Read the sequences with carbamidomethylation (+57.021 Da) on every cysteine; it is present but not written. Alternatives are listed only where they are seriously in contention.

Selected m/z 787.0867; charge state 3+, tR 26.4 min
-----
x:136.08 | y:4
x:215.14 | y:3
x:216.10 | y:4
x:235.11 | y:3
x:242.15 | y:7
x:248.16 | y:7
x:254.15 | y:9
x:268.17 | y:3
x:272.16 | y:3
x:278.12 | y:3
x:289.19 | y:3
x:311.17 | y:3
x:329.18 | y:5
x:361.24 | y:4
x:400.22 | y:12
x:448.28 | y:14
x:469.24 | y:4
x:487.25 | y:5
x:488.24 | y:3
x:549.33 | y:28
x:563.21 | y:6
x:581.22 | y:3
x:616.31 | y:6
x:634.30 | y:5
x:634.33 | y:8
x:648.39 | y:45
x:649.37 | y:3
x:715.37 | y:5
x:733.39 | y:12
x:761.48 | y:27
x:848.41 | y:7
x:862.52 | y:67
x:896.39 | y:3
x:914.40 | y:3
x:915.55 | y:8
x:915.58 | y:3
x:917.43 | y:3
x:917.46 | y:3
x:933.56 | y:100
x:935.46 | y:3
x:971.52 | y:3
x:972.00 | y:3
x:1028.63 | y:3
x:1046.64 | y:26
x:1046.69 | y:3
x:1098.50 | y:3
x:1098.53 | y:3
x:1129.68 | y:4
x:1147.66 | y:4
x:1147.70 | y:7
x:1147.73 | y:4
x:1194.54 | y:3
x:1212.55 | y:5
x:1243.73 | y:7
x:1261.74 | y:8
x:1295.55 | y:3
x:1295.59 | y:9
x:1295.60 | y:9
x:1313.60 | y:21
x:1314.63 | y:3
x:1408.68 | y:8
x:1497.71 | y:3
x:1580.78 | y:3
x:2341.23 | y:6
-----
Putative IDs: {"ASLQSFVDSYNTLATLVTSLTK": 0.99}
Molecular formula: C105H171N25O36
Calculated monoisotopic mass: 2358.2319 Da
Explained intensity: 87%
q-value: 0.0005
Observed mass: 2358.238 Da
Peak identities: 933.56 (y9+), 862.52 (y8+), 648.39 (y6+), 549.33 (y5+), 761.48 (y7+), 1046.64 (y10+), 1313.60 (b12+), 448.28 (y4+), 733.39 (b7+), 400.22 (b4+), 1295.59 (b12-H2O+), 254.15 (b3-H2O+), 1261.74 (y12+), 634.33 (b6+), 1408.68 (b13-H2O+), 915.55 (y9-H2O+), 242.15 (LQ internal), 848.41 (b8+), 1243.73 (y12-H2O+), 248.16 (y2+), 1147.70 (y11+), 616.31 (b6-H2O+), 715.37 (b7-H2O+), 329.18 (SLQ internal), 487.25 (b5+), 1212.55 (b11+), 361.24 (y3+), 216.10 (QS internal), 136.08 (immonium Y), 469.24 (b5-H2O+), 1129.68 (y11-H2O+), 215.14 (TL internal), 1028.63 (y10-H2O+), 917.43 (b9-H2O+), 272.16 (b3+), 1497.71 (b14+), 311.17 (SLQ-H2O internal), 935.46 (b9+), 1580.78 (b15-H2O+), 972.00 (y18-NH3++), 971.52 (y18-H2O++), 1098.50 (b10+), 1194.54 (b11-H2O+), 278.12 (YN internal)

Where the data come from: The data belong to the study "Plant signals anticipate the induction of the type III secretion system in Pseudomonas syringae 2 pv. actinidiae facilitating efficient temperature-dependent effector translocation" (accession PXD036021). The sample was obtained from Pseudomonas syringae. Experimental condition: material: culture supernatant (secretome); medium: hrp-inducing minimal medium (HIM). Enzyme used for proteolysis: trypsin. Recorded on TripleTOF 5600.